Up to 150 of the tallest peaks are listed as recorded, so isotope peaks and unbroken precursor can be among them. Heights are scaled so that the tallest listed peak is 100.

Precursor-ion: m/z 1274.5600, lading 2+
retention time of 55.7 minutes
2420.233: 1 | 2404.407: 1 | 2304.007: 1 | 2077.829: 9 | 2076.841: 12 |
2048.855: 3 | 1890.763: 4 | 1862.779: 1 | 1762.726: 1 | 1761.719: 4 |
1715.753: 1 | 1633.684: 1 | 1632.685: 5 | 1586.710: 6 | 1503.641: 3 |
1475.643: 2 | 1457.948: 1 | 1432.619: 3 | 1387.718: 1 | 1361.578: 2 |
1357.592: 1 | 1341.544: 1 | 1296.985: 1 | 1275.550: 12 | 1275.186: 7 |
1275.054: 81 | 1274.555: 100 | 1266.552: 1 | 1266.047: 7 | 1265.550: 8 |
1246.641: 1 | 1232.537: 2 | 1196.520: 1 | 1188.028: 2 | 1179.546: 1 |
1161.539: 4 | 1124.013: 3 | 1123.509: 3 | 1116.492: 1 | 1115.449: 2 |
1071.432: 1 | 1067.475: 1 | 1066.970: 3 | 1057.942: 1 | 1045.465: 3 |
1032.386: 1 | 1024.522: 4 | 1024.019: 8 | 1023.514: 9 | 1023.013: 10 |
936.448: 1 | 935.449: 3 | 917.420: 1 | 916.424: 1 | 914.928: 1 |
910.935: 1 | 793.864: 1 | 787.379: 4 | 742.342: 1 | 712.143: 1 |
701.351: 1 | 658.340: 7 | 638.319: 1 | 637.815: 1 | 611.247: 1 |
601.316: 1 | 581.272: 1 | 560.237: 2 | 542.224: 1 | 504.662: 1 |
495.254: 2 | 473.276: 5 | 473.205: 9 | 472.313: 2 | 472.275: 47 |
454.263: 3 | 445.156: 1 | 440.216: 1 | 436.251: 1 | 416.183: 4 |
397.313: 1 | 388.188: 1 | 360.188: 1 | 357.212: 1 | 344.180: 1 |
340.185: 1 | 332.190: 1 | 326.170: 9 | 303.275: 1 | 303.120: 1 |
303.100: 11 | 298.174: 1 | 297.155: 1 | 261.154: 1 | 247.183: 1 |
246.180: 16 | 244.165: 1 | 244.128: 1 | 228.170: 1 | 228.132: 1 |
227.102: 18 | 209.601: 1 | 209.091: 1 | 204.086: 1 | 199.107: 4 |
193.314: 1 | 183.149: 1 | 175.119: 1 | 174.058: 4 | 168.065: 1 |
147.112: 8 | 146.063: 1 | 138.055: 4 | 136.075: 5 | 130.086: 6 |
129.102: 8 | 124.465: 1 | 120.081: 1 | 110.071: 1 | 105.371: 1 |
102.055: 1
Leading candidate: (ac)-MELGSC(cam)LEGGREAAEEEGEPEVK
ID confidence: 99%
Modified residues: acetylation on the N-terminus and carbamidomethylation on C6 | Elemental formula: C103H166N28O43S2 | Precursor mass error: -2.0 ppm | Share of listed intensity explained: 81% | Organism: Homo sapiens | Precursor neutral mass: 2547.105 Da | Residues whose order the peaks leave open: G9-R11, P20-E21
Annotation: 147.11 -> y1, 246.18 -> y2, 472.28 -> y4, 601.32 -> y5, 658.34 -> y6, 787.38 -> y7, 916.42 -> y8, 1045.47 -> y9, 1116.49 -> y10, 1586.71 -> y15, 793.86 -> y15^2+, 1715.75 -> y16, 914.93 -> y17^2+, 1066.97 -> y20^2+, 1123.51 -> y21^2+, 1188.03 -> y22^2+, 174.06 -> b1, 303.10 -> b2, 416.18 -> b3, 473.21 -> b4, 560.24 -> b5, 1232.54 -> b11, 1361.58 -> b12, 1432.62 -> b13, 1503.64 -> b14, 1632.69 -> b15, 1761.72 -> b16, 1890.76 -> b17, 2076.84 -> b19, 129.10 -> y1-H2O, 130.09 -> y1-NH3, 228.17 -> y2-H2O, 357.21 -> y3-H2O, 454.26 -> y4-H2O, 542.22 -> b5-H2O, 146.06 -> a1, 388.19 -> a3, 1862.78 -> a17, 2048.86 -> a19, 1265.55 -> prec-H2O^2+, 1274.56 -> prec^2+, 199.11 -> EP-CO internal, 209.09 -> EP-H2O internal, 227.10 -> EP internal, 326.17 -> PEV internal, 445.16 -> EEEG internal, 102.06 -> imm(E), 247.18 -> y2 13C, 473.28 -> y4 13C, 917.42 -> y8 13C, 1067.48 -> y20^2+ 13C, 1124.01 -> y21^2+ 13C, 1266.05 -> prec-H2O^2+ 13C, 1266.55 -> prec-H2O^2+ 13C2, 1275.05 -> prec^2+ 13C, 1275.55 -> prec^2+ 13C2, 1633.68 -> b15 13C, 1762.73 -> b16 13C, 2077.83 -> b19 13C

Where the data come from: Species: Homo sapiens. Sample conditions: strain: HEK293; material: cells; extract: total proteome; method: SILAC labelling; fraction: 06. Enzymatic digestion was performed using trypsin. Ions fragmented via HCD.